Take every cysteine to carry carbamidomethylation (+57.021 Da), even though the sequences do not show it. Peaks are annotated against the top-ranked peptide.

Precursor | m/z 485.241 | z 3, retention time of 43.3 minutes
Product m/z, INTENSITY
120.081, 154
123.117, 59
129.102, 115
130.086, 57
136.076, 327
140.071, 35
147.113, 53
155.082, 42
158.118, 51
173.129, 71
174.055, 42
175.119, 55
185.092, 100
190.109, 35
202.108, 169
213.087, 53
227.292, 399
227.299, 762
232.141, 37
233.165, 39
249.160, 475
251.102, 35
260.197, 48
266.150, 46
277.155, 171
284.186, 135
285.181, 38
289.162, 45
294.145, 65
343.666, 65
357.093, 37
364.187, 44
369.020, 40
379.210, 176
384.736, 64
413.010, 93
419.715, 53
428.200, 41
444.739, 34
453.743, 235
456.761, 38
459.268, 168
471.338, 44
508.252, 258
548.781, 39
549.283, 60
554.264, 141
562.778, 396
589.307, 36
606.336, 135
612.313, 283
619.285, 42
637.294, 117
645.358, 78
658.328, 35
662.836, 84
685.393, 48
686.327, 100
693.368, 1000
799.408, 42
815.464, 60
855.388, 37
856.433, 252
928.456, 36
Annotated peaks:
y1	175.12
y2	232.14
y3	379.21
y3++	190.11
y4	508.25
y5	637.29
y7++	453.74
y8++	562.78
y9++	612.31
y10++	662.84
y5-H2O	619.29
y7-H2O++	444.74
y8-NH3++	554.26
b2-H2O	213.09
b5-H2O	686.33
b5-H2O++	343.67
b6-H2O	799.41
b7-H2O	928.46
imm. F	120.08
Candidate: ETVW(+31.99)RLEEFGR
ID confidence: probable
Mods: dioxidation on W4
Explained intensity: 29%
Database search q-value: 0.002
Source protein: HLA class II histocompatibility antigen, DR alpha chain (HLA-DRA, P01903)
Location: 65-75
Protein's organism: Homo sapiens
Measured neutral mass: 1452.701 Da
Order not shown by the fragments: R5-L6

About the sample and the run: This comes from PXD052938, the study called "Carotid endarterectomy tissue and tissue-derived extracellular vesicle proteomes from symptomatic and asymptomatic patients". Sample organism: Homo sapiens. Proteins were proteolysed with trypsin. Fragmentation: HCD; instrument: Orbitrap Exploris 480.